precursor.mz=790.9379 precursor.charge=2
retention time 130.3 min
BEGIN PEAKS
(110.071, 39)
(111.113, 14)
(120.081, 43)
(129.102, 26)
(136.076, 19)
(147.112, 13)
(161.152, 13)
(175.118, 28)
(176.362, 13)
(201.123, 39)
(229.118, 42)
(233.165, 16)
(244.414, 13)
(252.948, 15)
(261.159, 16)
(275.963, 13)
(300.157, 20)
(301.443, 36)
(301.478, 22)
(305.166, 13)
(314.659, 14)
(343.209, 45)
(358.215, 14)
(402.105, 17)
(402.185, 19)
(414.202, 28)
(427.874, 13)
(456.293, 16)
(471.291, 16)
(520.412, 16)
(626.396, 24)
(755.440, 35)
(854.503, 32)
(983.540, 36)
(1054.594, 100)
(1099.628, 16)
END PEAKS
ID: DLANIAEVEVAIPAR, near certain, 99%
Modifications: none
Monoisotopic mass: 1579.8570 Da
Bonds covered: 11 of 14
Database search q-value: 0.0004
Protein: Vigilin (HDLBP, A0A0B8S073)
Organism: Sus scrofa
Observed mass: 1579.861 Da
Annotation:
- y1, 175.118
- y3, 343.209
- y4, 456.293
- y6, 626.396
- y7, 755.440
- y8, 854.503
- y9, 983.540
- y10, 1054.594
- b2, 229.118
- b3, 300.157
- b4, 414.202
- a2, 201.123

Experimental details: Biological source: Sus scrofa domesticus. Digested with trypsin. The spectra come from Q Exactive HF, and fragmentation was by HCD.